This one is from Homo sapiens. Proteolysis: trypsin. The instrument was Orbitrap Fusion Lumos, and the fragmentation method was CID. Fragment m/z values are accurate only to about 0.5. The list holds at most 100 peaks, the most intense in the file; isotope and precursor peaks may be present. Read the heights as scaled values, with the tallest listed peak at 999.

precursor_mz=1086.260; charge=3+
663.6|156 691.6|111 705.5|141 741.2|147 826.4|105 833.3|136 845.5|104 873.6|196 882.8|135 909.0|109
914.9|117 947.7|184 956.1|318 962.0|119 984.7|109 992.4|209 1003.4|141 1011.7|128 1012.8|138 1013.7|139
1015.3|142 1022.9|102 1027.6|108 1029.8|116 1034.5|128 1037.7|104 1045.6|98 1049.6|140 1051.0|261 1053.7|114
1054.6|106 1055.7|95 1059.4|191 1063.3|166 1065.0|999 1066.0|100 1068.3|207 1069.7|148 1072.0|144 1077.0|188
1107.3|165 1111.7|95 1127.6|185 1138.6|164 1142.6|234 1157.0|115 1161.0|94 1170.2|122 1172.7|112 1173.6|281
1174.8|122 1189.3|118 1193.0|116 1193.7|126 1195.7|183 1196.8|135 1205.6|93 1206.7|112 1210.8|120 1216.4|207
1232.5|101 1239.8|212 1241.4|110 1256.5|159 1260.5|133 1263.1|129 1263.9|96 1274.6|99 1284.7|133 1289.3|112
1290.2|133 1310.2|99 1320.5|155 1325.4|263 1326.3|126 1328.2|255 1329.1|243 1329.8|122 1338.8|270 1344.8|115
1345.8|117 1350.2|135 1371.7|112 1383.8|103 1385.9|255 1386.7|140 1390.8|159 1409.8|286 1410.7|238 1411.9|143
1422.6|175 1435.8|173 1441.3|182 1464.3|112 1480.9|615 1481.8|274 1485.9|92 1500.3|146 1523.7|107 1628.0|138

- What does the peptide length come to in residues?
  The peptide has 25 residues.

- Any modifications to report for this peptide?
  Reportable modification: yes; a TMT 6/10/11-plex tag on the N-terminus and a TMT 6/10/11-plex tag on K25.

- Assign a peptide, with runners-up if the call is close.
  (+229.16)-ILYLINQGEHLGTTEATEAFFAMTK(+229.16) [99%]

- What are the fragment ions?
  956.1  b15^2+
1173.6  y8
1325.4  b22^2+
1142.6  b19^2+
992.4  b16^2+ or y16^2+
1216.4  b20^2+
1441.3  b24^2+
1107.3  b18^2+
1390.8  b23^2+
1263.1  y21^2+
1174.8  y8 isotope
1345.8  y10
1206.7  y20^2+
826.4  y5
845.5  b5
1274.6  y9

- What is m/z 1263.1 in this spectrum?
  You are looking at y21^2+ at m/z 1263.1, which corresponds to the last 21 residues (INQGEHLGTTEATEAFFAMTK), charge 2+.

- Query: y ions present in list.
  y5, y8, y9, y10, y20 and y21.

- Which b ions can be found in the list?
  b5, b15, b18, b19, b20, b22, b23 and b24.